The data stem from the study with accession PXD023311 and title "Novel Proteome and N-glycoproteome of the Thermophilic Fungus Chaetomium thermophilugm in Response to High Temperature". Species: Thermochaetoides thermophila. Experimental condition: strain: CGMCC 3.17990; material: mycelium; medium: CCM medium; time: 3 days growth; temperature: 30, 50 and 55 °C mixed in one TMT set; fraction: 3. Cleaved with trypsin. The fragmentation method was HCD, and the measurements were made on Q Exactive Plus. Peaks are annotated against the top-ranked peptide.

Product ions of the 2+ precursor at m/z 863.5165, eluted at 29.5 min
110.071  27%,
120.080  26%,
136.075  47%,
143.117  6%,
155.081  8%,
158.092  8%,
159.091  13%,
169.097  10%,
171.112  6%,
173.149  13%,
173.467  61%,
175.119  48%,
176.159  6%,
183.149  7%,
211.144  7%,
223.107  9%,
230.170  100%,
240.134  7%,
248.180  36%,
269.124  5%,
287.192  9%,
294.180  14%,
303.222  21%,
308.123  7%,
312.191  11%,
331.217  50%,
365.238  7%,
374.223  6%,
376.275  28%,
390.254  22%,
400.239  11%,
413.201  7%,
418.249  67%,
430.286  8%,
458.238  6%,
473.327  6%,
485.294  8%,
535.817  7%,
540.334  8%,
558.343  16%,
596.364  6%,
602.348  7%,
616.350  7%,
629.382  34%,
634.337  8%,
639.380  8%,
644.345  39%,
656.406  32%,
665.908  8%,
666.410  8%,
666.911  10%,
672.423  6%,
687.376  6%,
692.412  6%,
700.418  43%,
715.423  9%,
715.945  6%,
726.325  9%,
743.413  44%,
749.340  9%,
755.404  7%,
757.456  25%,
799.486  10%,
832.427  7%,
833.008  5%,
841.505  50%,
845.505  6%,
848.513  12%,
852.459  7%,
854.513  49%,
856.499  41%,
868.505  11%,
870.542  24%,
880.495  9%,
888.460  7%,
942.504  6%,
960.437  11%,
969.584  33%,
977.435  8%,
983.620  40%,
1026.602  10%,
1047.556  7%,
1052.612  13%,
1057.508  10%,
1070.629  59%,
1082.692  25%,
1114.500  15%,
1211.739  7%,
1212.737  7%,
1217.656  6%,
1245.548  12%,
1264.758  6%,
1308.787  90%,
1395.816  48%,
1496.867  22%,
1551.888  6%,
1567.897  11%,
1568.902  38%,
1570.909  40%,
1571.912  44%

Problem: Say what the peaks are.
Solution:
175.119: y1
656.406: y6
757.456: y7
870.542: y8
983.620: y9
1082.692: y10
1211.739: y11
1308.787: y12
1395.816: y13
331.217: b1
418.249: b2
644.345: b4
743.413: b5
856.499: b6
969.584: b7
1070.629: b8
158.092: y1-NH3
639.380: y6-NH3
400.239: b2-H2O
1052.612: b8-H2O
303.222: a1
390.254: a2
616.350: a4
715.423: a5
854.513: precursor-H2O 2+
143.117: internal VA-CO
171.112: internal VA
183.149: internal PL-CO
211.144: internal PL
294.180: internal LTP-H2O
312.191: internal LTP
413.201: internal SPEV
230.170: cleaved tag
1212.737: y11 isotope

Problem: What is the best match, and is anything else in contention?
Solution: [+229.1629]-TSPEVLLTPLTVAR (99%)

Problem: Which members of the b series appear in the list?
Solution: b1, b2, b4, b5, b6, b7 and b8.

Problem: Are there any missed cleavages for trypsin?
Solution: Zero.

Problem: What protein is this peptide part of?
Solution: ARP2/3 complex 20 kDa subunit-like protein (CTHT_0011590, G0S0X6, Chaetomium thermophilum), residues 42 to 55.